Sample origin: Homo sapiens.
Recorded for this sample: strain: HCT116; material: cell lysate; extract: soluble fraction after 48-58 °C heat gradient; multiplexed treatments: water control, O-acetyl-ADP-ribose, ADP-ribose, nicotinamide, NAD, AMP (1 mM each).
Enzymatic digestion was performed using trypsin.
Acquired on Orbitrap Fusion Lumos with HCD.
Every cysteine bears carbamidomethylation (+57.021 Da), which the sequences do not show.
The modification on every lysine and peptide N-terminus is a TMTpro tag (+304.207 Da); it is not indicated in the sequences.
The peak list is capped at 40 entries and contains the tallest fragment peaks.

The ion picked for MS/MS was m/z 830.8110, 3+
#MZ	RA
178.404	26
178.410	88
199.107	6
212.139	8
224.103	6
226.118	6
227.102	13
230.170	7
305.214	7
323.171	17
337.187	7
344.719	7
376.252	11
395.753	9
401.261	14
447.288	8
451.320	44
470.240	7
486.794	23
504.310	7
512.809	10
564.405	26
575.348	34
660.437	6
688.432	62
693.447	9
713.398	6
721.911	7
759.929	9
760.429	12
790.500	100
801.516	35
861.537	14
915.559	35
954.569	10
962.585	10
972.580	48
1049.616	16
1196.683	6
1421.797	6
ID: AAGALLNGPPQFSTAPEIK
Chance of being right: 99%
Modifications: only the fixed ones | Mass error: -1.1 ppm | Explained intensity: 73% | Bond coverage: 17 of 18 | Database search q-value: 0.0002 | Source protein: CCR4-NOT transcription complex subunit 3 (CNOT3, O75175) | Position in protein: 517-535 | Residues whose order the peaks leave open: P10-Q11
Matched peaks:
internal PE-28: 199.107
internal PQ: 226.118
internal PE: 227.102
intact tag: 305.214
internal PPQ: 323.171
b1: 376.252
y4^2+: 395.753
b2: 447.288
y1: 451.320
internal PPQF: 470.240
b3: 504.310
y2: 564.405
b4: 575.348
a5: 660.437
b5: 688.432
y3: 693.447
y11^2+: 759.929
y11^2+ M+1: 760.429
y4: 790.500
b6: 801.516
y5: 861.537
b7: 915.559
b8-18: 954.569
y6: 962.585
b8: 972.580
y7: 1049.616
y8: 1196.683
y10: 1421.797